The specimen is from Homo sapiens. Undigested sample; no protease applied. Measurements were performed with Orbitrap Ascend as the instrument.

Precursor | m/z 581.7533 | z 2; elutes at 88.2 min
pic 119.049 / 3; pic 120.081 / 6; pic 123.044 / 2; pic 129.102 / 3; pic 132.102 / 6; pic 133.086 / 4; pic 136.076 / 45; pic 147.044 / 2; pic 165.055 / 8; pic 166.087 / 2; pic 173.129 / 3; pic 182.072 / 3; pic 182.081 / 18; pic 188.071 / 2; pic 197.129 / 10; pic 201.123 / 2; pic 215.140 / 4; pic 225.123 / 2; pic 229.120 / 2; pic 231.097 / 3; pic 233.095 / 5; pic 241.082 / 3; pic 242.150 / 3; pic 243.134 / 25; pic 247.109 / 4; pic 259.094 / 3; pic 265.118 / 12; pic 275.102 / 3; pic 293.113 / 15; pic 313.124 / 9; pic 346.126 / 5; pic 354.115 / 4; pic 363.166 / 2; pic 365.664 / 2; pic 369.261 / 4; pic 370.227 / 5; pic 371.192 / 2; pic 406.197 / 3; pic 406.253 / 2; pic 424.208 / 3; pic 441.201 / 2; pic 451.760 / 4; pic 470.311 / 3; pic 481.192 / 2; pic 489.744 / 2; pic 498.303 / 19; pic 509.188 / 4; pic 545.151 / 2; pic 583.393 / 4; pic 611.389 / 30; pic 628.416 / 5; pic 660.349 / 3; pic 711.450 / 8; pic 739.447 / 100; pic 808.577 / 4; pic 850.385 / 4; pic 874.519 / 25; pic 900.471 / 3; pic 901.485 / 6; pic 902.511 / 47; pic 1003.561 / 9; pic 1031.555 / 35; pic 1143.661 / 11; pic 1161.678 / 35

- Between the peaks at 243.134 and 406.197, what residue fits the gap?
  The residue mass of tyrosine (Y) is 163.063, which matches the gap of 163.063.

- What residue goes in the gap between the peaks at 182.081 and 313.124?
  The gap comes to 131.043. The residue that fits is methionine (M), residue mass 131.040.

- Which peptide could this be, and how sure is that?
  ELYDSLEMY, highly likely

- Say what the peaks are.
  {"imm(Y)": 136.08, "y1+": 182.08, "a2+": 215.14, "b2-H2O+": 225.12, "b2+": 243.13, "y2+": 313.12, "b3+": 406.20, "b7+": 850.39}
Probably mixed in: RLVEIQYEL (2+), giving y1+ 132.10, b3+ 369.26, y3+ 424.21, b4+ 498.30, b5+ 611.39, b6+ 739.45, b7+ 902.51, b8+ 1031.56